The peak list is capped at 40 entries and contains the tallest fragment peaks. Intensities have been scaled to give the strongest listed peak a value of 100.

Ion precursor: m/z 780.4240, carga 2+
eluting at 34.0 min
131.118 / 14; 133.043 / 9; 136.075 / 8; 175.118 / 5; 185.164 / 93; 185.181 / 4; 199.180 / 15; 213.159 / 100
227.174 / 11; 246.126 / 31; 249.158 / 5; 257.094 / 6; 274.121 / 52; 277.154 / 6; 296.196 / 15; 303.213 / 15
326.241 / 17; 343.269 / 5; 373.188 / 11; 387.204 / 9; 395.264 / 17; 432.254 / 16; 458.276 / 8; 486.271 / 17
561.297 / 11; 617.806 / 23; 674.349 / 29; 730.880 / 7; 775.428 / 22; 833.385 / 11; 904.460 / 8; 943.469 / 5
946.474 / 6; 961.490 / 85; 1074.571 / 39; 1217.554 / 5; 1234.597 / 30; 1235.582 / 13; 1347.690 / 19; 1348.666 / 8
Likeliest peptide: VILC[+57.0215]IGETLEERK (near certain)
Chemical formula: C67H118N18O22S | Monoisotopic mass: 1558.8389 Da | Matched intensity: 83% | Protein: Triosephosphate isomerase (DASC09_015520, A0AAV5QHG6) | Residues the ladder does not order: T8-L9, R12-K13
Assignments:
b2+	213.16
a2+	185.16
y8+	961.49
int(LC[+57.0215])	274.12
y9+	1074.57
int(LC[+57.0215]-CO)	246.13
y10+	1234.60
y11++	674.35
y10++	617.81
y6+	775.43
y11+	1347.69
b4+	486.27
b3+	326.24
y3+	432.25
int(IL-CO)	199.18
y2+	303.21
int(IL)	227.17
y4+	561.30
int(ILC[+57.0215])	387.20
imm C(cam)	133.04
a4+	458.28
y7+	904.46
y12++	730.88
y8-H2O+	943.47

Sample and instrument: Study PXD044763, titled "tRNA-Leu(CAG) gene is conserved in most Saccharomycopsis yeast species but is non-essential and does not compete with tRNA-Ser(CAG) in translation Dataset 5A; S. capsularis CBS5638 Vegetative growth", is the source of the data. In terms of species, the sample is from Saccharomycopsis capsularis. Recorded for this sample: strain: CBS5638; material: cells; time: 3 days (vegetative growth); medium: YPD agar. The sample was digested using trypsin. MS/MS on Q Exactive, fragmentation by HCD.